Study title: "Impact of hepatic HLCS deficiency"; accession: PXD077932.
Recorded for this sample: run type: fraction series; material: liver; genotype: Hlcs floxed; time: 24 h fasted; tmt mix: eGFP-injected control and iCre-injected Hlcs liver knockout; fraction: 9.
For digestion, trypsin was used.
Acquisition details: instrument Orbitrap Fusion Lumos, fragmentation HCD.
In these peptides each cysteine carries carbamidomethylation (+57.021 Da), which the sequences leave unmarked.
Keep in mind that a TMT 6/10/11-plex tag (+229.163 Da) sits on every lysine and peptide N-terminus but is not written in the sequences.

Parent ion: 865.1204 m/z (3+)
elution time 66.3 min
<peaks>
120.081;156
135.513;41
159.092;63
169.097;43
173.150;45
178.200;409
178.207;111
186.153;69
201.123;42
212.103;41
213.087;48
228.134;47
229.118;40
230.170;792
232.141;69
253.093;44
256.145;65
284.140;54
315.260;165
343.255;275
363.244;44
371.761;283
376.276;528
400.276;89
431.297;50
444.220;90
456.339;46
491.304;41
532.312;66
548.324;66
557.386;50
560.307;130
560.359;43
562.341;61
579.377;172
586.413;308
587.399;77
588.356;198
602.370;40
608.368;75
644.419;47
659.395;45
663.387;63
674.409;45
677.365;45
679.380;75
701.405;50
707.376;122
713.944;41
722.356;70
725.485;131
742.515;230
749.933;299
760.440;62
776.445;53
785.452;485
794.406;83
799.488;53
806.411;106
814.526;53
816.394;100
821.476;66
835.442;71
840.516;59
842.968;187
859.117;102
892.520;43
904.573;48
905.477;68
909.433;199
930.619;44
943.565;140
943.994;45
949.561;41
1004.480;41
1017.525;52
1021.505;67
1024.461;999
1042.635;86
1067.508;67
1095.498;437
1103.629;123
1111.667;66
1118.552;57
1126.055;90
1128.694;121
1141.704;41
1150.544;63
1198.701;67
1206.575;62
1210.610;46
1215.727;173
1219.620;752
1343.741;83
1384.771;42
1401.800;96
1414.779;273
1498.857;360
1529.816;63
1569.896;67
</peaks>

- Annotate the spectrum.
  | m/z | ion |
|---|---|
| 376.276 | y1 +K |
| 586.413 | y3 +PL |
| 742.515 | y4 +R |
| 371.761 | y4^2 |
| 1128.694 | y8 |
| 1215.727 | y9 +S |
| 608.368 | y9^2 |
| 1401.800 | y10 +W |
| 701.405 | y10^2 |
| 1498.857 | y11 +P |
| 749.933 | y11^2 |
| 1569.896 | y12 +A |
| 785.452 | y12^2 |
| 842.968 | y13^2 +D |
| 943.994 | y15^2 +SD |
| 1017.525 | y16^2 +F |
| 1126.055 | y18^2 +GC |
| 343.255 | b1 +L |
| 400.276 | b2 +G |
| 560.307 | b3 +C |
| 707.376 | b4 +F |
| 794.406 | b5 +S |
| 909.433 | b6 +D |
| 1024.461 | b7 +D |
| 1095.498 | b8 +A |
| 1004.480 | b16^2 |
| 725.485 | y4-17 |
| 363.244 | y4-17^2 |
| 840.516 | y5-17 |
| 1111.667 | y8-17 |
| 1198.701 | y9-17 |
| 1384.771 | y10-17 |
| 776.445 | y12-18^2 |
| 315.260 | a1 |
| 532.312 | a3 |
| 679.380 | a4 |
| 1067.508 | a8 |
| 859.117 | precursor-18^3 |
| 169.097 | AP internal |
| 201.123 | LD-28 internal |
| 229.118 | LD internal |
| 256.145 | PW-28 internal |
| 284.140 | PW internal |
| 120.081 | imm(F) |
| 159.092 | imm(W) |
| 230.170 | tag ion |

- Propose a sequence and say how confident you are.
  LGCFSDDAPWSGTLDRPLK 0.99

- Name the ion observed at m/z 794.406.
  m/z 794.406: b5, the first 5 residues (LGCFS), charge 1+.

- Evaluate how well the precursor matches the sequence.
  Referenced to the computed m/z of 865.1210, the error is -0.7 ppm.